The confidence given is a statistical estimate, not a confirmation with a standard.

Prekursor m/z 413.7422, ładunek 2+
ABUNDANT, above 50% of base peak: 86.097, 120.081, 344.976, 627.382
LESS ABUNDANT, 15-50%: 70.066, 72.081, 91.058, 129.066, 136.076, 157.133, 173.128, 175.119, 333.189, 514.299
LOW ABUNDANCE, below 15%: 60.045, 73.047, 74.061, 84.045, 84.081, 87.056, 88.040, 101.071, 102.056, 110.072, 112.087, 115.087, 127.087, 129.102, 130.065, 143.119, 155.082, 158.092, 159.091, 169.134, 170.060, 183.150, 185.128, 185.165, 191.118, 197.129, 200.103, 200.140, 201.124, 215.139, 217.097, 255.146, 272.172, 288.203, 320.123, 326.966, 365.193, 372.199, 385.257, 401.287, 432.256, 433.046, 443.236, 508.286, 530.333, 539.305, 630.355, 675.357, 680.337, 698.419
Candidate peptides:
* GAALELPR (50%)
* GAAIELPR (50%)
These differ only by I and L, which have the same mass.
Peak identities, taking the likeliest candidate:
- 86.097: immonium L/I
- 627.382: y5
- 514.299: y4
- 70.066: immonium P
- 175.119: y1
- 129.066: b2
- 200.103: b3
- 101.071: a2
- 698.419: y6
- 385.257: y3
- 84.045: immonium E-18
- 158.092: y1-17
- 272.172: y2
- 102.056: immonium E
- 255.146: y2-17
- 112.087: immonium R-17

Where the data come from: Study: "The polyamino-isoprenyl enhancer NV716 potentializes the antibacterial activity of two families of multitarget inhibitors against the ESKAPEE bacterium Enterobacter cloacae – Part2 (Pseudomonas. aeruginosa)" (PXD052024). This one is from Pseudomonas aeruginosa BWHPSA046. Peptides were generated by digestion with trypsin. The measurements were made on Q Exactive Plus. Fragment peaks have been charge-reduced to 1+ wherever their charge could be determined.